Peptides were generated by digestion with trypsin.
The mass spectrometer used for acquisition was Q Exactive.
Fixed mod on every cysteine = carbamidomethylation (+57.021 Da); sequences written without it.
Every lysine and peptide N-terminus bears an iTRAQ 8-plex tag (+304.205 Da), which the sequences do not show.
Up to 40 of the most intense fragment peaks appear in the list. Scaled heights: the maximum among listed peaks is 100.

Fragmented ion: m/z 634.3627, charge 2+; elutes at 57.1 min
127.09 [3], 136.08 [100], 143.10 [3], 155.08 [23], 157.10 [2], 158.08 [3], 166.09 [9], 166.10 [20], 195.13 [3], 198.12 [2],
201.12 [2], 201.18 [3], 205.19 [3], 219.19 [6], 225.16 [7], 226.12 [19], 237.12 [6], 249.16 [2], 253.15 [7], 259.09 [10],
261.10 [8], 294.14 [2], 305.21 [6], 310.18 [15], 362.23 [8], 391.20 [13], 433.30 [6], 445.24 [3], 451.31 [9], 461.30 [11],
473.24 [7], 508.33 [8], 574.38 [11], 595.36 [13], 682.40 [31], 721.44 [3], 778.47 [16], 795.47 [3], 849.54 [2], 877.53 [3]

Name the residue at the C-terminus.
Phenylalanine, written F.

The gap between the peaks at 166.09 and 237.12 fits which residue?
Here the gap is 71.03, a match for alanine (A) with its residue mass of 71.04.

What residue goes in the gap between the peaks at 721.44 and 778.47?
Subtraction gives 57.03, which matches the residue mass of glycine (G) (57.02).

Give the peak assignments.
166.09 y1 +F, 237.12 y2 +A, 294.14 y3 +G, 391.20 y4 +P, 362.23 b1 +G, 461.30 b2 +V, 574.38 b3 +L, 721.44 b4 +F, 778.47 b5 +G, 877.53 b6 +V, 433.30 a2, 849.54 a6, 226.12 internal PGA

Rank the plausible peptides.
GVLFGVPGAF
Probability correct: 90%